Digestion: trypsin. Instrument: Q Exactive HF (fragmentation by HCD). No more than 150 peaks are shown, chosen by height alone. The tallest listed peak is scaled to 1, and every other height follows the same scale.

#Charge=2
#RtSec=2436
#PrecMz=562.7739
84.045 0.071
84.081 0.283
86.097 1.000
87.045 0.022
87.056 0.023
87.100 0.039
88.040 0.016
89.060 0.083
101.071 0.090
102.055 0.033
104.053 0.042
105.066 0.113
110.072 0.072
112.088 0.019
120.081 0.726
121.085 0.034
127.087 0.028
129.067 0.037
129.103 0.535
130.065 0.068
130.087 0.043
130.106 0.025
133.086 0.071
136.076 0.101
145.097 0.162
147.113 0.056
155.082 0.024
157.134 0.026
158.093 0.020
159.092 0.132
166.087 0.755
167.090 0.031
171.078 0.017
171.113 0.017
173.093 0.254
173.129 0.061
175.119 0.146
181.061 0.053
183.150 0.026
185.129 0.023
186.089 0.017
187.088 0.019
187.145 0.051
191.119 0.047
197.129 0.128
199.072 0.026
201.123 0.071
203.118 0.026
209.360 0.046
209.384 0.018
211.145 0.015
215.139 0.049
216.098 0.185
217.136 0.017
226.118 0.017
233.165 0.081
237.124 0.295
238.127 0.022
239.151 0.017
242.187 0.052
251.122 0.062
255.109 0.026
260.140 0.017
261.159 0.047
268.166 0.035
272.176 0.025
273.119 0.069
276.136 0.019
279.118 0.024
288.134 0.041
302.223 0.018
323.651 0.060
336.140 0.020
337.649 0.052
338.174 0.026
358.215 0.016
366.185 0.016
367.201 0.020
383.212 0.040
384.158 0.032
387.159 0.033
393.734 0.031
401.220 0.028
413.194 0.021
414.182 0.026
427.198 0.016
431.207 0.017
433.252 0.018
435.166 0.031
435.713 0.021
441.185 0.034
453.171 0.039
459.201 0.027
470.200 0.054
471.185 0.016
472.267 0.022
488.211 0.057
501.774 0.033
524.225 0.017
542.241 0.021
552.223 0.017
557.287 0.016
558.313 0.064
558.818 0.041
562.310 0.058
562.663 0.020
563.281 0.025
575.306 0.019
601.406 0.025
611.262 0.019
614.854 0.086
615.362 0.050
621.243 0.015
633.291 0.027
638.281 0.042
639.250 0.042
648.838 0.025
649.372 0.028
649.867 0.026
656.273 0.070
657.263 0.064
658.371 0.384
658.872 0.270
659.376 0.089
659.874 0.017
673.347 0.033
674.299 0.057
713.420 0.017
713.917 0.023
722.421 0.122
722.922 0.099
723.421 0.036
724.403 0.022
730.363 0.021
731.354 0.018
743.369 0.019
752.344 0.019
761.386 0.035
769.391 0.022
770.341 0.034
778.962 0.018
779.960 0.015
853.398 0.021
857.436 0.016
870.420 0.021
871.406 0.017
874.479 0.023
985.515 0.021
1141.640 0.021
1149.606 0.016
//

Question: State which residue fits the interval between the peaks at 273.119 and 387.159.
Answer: The distance between the peaks is 114.040, which fits the residue mass of asparagine (N), 114.043.

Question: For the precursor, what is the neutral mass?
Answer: The neutral mass is 1123.533 Da, from (m/z − 1.00728) × 2.

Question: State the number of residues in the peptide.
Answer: Residue count: 10.

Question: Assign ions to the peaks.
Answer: y1 = 166.087; y2 = 237.124; y3 = 338.174; b2 = 216.098; b3 = 273.119; b4 = 387.159; b5 = 488.211; b2-NH3 = 199.072; b3-H2O = 255.109; b5-H2O = 470.200; b5-NH3 = 471.185; b6-NH3 = 657.263; b7-NH3 = 770.341; TA-CO internal = 145.097; TA-H2O internal = 155.082; QG-CO internal = 158.093; TA internal = 173.093; QG internal = 186.089; LT-CO internal = 187.145; LT-H2O internal = 197.129; LT internal = 215.139; TW-CO internal = 260.140; TW internal = 288.134; TWL-H2O internal = 383.212; TWL internal = 401.220; GNTW internal = 459.201; immonium Q-NH3 = 84.045; immonium L/I = 86.097; immonium N = 87.056; immonium Q = 101.071; immonium F = 120.081; immonium W = 159.092; immonium L/I M+1 = 87.100; immonium F M+1 = 121.085; y1 M+1 = 167.090; y2 M+1 = 238.127

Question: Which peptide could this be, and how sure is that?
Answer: SQGNTWLTAF - 99%

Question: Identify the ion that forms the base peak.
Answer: What appears at m/z 86.097 is immonium L/I, namely the immonium ion of leucine or isoleucine.

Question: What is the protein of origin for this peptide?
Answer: Pregnancy zone protein-like (A0A452R6M1, Ursus americanus), residues 1007 to 1016 (shared; other genes: 8).

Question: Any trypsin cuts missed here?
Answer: No.